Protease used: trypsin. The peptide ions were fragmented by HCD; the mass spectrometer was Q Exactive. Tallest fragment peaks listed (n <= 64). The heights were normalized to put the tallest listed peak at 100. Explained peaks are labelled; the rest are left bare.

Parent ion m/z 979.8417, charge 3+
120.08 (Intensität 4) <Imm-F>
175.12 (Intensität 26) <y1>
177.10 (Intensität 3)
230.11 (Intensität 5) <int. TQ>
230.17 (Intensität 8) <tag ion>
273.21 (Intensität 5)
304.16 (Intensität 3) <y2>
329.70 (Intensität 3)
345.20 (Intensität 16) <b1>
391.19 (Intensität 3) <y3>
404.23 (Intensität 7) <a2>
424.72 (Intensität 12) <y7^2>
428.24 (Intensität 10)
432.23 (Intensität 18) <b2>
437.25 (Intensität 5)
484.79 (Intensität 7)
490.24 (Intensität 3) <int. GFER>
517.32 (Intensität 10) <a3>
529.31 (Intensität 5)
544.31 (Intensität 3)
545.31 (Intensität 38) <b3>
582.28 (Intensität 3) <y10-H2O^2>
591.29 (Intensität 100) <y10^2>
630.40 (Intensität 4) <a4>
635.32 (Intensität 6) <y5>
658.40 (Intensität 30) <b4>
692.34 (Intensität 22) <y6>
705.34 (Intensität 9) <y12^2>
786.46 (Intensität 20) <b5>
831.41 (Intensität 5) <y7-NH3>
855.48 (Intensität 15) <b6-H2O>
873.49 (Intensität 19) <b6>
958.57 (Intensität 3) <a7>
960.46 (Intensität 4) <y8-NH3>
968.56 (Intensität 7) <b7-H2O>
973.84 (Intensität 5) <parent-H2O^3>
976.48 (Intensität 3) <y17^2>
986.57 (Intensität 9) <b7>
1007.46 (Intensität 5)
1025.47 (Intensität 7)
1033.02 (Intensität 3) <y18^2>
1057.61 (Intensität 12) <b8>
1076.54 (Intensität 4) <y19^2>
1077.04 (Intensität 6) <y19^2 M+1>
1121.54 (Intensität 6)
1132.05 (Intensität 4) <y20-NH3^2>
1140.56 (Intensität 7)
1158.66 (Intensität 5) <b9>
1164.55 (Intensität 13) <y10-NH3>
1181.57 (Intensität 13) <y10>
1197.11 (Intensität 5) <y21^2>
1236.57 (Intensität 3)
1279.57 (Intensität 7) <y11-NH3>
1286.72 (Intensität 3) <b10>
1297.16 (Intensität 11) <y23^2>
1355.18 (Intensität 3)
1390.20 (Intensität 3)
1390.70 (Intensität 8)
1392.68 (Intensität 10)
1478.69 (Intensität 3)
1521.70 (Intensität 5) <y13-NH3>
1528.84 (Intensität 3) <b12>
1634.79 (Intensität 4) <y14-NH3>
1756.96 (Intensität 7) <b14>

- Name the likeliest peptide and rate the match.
  1. (+229.16)-DSLIQSLATQLELDGFERGPFSER (confidence 0.99)

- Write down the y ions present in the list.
  y1, y2, y3, y5, y6, y7, y10, y12, y17, y18, y19, y21 and y23.

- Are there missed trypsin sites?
  1; cleavage was missed after R18.

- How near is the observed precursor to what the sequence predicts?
  The calculated value is m/z 979.8434, and the resulting error is -1.7 ppm.

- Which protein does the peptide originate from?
  DNA repair protein RAD50 (RAD50, Q92878), residues 368 to 391.